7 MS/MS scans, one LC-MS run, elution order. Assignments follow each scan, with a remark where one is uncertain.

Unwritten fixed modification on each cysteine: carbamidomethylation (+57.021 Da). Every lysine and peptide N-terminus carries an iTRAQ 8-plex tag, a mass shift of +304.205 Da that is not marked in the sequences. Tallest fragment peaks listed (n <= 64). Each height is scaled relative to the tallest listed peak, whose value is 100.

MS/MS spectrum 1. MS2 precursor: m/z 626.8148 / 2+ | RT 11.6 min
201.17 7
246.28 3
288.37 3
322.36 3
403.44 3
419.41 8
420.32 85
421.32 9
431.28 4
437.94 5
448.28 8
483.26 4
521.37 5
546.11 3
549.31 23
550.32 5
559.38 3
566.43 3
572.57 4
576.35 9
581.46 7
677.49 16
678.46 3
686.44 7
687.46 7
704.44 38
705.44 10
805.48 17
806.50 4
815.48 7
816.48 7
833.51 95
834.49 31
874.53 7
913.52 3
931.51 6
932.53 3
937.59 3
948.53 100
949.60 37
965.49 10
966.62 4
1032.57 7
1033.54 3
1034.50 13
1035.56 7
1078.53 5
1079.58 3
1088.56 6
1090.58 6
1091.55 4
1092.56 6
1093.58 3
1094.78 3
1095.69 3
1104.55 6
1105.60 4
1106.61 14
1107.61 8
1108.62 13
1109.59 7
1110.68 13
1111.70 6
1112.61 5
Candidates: {"DEQQCLR": "95%"}
Labelled peaks:
288.37	y2
420.32	b1
421.32	b1 iso1
431.28	y3-17
448.28	y3
521.37	a2
549.31	b2
550.32	b2 iso1
559.38	y4-17
576.35	y4
677.49	b3
678.46	b3 iso1
686.44	y5-18
704.44	y5
705.44	y5 iso1
805.48	b4
806.50	b4 iso1
815.48	y6-18
833.51	y6
834.49	y6 iso1
948.53	b5-17
949.60	b5-17 iso1
965.49	b5
966.62	b5 iso1
1078.53	b6
1079.58	b6 iso1

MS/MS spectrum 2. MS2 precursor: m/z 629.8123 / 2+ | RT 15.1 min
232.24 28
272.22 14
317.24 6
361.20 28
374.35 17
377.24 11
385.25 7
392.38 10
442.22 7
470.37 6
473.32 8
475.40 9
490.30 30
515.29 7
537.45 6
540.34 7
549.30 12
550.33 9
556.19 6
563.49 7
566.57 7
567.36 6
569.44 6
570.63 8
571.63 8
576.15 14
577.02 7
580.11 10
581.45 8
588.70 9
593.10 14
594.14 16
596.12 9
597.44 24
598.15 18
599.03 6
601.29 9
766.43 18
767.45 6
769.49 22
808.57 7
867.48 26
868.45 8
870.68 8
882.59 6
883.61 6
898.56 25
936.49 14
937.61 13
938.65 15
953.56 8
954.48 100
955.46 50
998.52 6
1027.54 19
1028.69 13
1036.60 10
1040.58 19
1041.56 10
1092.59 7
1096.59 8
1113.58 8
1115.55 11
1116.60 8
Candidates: {"STFEEEGR": "70%", "something else": "30%"}
Labelled peaks:
232.24	y2
361.20	y3
392.38	b1
473.32	y4-17
475.40	b2-18
490.30	y4
601.29	y5-18
766.43	y6
767.45	y6 iso1
769.49	b4
867.48	y7
868.45	y7 iso1
898.56	b5
1027.54	b6
1028.69	b6 iso1

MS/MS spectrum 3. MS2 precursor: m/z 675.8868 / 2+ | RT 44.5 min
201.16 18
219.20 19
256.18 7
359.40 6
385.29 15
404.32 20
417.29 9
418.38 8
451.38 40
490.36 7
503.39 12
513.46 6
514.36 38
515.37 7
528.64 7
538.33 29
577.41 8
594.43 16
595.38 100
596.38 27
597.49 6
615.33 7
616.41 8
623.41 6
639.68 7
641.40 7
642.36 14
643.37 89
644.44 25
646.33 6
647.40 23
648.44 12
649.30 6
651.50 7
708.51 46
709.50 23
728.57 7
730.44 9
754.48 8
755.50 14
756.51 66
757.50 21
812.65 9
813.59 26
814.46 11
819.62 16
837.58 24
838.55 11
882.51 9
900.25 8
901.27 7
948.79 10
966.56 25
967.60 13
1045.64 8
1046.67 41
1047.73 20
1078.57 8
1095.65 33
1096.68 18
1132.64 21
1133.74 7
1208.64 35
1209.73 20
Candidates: no peptide assigned

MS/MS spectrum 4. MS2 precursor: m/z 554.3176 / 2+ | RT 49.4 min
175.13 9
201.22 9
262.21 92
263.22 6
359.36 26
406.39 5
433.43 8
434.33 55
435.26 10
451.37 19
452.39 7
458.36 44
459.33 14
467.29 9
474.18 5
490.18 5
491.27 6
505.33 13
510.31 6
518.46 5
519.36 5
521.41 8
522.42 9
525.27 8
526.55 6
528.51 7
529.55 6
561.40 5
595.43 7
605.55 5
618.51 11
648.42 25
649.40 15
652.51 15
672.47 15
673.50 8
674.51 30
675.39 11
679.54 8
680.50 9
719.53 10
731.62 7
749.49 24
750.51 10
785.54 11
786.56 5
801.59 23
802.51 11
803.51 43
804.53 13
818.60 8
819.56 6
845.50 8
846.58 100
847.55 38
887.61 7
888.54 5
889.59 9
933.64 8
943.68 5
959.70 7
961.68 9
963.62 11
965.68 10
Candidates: {"EALLDSR": "75%", "something else": "25%"}
Labelled peaks:
175.13	y1
262.21	y2
406.39	a1
434.33	b1
435.26	b1 iso1
505.33	b2
618.51	b3
674.51	y6
675.39	y6 iso1
731.62	b4
818.60	a5
846.58	b5
847.55	b5 iso1
933.64	b6

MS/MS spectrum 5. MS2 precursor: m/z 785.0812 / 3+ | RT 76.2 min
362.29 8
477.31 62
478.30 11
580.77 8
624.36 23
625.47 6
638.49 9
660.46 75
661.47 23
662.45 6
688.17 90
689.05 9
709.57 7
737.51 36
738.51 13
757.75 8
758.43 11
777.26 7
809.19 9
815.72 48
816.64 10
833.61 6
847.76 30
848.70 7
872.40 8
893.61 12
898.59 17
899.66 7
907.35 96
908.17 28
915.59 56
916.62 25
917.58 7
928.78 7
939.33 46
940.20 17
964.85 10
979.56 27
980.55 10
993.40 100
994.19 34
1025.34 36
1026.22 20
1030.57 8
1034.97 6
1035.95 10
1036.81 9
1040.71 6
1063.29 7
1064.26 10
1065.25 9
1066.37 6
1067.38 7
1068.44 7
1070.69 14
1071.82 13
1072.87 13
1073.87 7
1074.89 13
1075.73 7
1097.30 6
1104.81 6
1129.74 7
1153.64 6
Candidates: {"GDFIPGLRVDGM(+15.99)DILCVR": "90%"}
Labelled peaks:
362.29	b1
477.31	b2
478.30	b2 iso1
624.36	b3
625.47	b3 iso1
660.46	y5
661.47	y5 iso1
688.17	b10^2+
737.51	b4
738.51	b4 iso1
758.43	y6-17
809.19	y14^2+
847.76	b13^2+
939.33	y16^2+
979.56	y8
980.55	y8 iso1
1040.71	b16^2+

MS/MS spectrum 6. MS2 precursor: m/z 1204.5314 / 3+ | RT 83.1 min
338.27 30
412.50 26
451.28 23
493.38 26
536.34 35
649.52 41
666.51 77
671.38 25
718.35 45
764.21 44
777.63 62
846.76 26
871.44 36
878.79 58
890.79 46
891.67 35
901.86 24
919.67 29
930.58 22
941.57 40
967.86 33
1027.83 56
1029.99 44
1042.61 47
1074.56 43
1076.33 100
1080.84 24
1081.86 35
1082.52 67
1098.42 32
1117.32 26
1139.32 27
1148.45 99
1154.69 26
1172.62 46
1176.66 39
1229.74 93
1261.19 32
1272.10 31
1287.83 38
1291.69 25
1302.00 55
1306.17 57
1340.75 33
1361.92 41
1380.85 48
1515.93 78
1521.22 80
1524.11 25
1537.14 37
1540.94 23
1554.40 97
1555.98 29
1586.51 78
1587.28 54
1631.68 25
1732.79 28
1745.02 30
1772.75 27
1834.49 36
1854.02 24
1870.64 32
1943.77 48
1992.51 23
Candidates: no confident match

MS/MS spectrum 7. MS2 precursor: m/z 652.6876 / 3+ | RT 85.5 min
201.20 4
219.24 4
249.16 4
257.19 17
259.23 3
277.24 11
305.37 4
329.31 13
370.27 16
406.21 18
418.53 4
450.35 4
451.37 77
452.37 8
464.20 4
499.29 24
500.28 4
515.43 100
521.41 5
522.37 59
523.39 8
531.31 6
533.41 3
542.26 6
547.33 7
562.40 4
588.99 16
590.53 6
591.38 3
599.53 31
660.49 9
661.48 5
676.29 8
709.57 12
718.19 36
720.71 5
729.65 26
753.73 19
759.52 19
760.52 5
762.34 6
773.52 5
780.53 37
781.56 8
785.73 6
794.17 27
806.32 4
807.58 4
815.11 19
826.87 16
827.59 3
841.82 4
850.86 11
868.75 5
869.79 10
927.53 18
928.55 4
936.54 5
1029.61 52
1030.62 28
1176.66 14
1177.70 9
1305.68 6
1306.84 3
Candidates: unidentified

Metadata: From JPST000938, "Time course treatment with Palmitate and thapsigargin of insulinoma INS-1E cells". Sampled organism(s): Rattus rattus. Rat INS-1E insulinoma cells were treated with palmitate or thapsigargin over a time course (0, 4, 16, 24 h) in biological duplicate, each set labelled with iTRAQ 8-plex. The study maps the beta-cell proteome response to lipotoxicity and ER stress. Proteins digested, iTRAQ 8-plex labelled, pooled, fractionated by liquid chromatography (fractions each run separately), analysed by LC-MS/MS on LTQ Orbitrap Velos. The sample: material: INS-1E insulinoma cells; strain: INS-1E. Cleavage enzyme: trypsin. The fragmentation method was CID, and the measurements were made on LTQ Orbitrap Velos. Expect fragment mass errors of up to 0.5 m/z.